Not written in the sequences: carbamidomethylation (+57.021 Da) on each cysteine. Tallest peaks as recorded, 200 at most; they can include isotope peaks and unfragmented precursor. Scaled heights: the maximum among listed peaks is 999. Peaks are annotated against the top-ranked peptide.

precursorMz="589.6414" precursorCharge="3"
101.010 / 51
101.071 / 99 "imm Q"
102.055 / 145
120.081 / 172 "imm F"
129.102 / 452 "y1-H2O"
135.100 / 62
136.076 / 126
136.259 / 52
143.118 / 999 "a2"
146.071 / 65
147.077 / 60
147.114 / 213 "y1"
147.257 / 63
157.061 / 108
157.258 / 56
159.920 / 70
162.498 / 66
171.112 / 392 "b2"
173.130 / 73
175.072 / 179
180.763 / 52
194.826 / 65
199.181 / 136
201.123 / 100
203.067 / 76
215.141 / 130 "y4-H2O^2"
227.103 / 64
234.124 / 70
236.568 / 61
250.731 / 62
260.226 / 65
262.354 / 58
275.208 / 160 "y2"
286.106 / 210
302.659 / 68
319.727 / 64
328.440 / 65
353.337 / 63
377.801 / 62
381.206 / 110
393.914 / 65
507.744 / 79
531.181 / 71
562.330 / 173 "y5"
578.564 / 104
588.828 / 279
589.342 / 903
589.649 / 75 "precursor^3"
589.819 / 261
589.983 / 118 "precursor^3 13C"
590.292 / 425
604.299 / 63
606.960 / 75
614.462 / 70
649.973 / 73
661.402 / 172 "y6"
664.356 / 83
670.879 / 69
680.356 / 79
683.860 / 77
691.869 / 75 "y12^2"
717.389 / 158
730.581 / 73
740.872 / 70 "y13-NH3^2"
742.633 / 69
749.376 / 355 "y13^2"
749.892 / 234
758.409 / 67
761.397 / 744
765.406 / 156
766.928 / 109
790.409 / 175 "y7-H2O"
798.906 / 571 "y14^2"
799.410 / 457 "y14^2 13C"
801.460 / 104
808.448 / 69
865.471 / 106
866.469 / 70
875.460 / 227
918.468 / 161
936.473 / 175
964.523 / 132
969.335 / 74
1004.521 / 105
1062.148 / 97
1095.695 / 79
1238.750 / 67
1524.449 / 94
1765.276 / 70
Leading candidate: GLVDKFNQGM[Oxidation]VDTAKK [good]
Calculated mass: 1765.9033 Da
Precursor mass error: -0.5 ppm
Share of listed intensity explained: 36%
Species: Homo sapiens
Residues the ladder does not order: G1-L2, K5-M10, D12-A14

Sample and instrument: The origin of the sample is Homo sapiens. Protease used: trypsin. Dissociation method: HCD.